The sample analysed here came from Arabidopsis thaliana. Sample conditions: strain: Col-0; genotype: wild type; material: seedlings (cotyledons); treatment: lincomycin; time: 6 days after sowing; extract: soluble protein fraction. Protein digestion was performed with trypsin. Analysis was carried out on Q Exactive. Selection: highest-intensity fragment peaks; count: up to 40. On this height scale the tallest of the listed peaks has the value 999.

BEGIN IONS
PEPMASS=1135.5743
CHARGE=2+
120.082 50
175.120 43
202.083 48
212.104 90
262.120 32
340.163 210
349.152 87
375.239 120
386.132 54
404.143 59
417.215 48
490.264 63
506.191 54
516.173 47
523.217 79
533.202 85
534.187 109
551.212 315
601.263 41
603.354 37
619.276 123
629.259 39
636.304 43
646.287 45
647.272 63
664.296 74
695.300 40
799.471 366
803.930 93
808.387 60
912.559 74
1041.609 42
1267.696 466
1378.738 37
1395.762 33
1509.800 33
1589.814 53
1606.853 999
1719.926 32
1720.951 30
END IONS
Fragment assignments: 175.120 -> y1; 375.239 -> y3; 490.264 -> y4; 603.354 -> y5; 799.471 -> y7; 912.559 -> y8; 1041.609 -> y9; 1267.696 -> y11; 1395.762 -> y12; 1509.800 -> y13; 1606.853 -> y14; 803.930 -> y14²⁺; 1719.926 -> y15; 404.143 -> b4; 551.212 -> b5; 664.296 -> b6; 1378.738 -> y12-NH3; 1589.814 -> y14-NH3; 386.132 -> b4-H2O; 533.202 -> b5-H2O; 534.187 -> b5-NH3; 646.287 -> b6-H2O; 647.272 -> b6-NH3; 523.217 -> a5; 636.304 -> a6; 202.083 -> internal SN; 212.104 -> internal PN; 262.120 -> internal NF; 340.163 -> internal PNQ; 349.152 -> internal SNF; 695.300 -> internal PNQPEE; 120.082 -> imm(F)
Hits:
1. SDSNFIPNQPEEIPVIDLSR (confident, 99%)
Formula: C99H156N26O35 | Monoisotopic mass: 2269.1226 Da | Precursor error: +5.0 ppm | Share of listed intensity explained: 90% | Observed mass: 2269.134 Da